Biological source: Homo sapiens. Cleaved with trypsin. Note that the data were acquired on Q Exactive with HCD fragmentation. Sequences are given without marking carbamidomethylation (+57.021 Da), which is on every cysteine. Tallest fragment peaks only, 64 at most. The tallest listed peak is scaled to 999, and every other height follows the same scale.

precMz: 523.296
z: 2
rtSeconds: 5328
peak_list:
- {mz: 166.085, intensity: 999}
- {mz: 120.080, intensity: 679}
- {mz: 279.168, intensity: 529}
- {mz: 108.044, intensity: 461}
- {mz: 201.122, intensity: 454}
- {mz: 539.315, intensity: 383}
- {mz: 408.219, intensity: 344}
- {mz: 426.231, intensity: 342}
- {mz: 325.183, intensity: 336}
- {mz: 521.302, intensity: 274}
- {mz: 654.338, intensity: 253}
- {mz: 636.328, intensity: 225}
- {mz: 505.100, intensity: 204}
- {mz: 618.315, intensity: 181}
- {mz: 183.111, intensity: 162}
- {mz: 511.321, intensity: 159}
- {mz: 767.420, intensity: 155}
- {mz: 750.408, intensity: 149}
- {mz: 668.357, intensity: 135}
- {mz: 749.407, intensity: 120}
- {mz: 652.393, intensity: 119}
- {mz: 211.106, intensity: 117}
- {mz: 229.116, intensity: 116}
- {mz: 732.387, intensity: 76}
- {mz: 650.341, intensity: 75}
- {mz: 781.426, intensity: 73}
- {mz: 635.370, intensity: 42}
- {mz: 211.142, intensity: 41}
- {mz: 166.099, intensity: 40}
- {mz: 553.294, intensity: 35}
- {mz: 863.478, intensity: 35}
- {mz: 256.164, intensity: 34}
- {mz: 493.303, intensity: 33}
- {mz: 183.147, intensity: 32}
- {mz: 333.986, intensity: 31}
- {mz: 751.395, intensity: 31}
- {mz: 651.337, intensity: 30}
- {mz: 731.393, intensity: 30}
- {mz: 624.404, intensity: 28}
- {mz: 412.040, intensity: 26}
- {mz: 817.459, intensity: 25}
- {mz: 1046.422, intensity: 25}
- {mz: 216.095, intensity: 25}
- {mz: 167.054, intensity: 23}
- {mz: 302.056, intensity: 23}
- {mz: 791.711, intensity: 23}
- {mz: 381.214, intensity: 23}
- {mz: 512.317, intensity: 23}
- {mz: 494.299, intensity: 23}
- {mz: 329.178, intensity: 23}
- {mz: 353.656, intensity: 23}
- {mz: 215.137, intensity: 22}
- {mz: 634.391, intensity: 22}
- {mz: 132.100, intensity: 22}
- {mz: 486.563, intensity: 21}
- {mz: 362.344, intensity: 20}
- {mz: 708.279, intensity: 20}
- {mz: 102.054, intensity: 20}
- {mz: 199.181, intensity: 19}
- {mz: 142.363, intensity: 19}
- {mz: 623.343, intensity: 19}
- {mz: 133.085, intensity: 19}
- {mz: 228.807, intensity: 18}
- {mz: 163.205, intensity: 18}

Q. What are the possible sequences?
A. EVPLNTIIF
ID confidence: secure

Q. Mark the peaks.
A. y1 166.09; y2 279.17; y4 493.30; b2 229.12; b5 553.29; b6 654.34; b7 767.42; b2-18 211.11; b6-18 636.33; b7-18 749.41; b8-17 863.48; a1 102.05; a2 201.12; internal PL-28 183.15; internal PL 211.14; internal TI 215.14; internal NT 216.10; internal PLN 325.18; internal LNT 329.18; internal PLNT 426.23; internal PLNTI 539.32; internal PLNTII 652.39; immonium F 120.08

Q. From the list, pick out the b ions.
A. b2, b5, b6 and b7.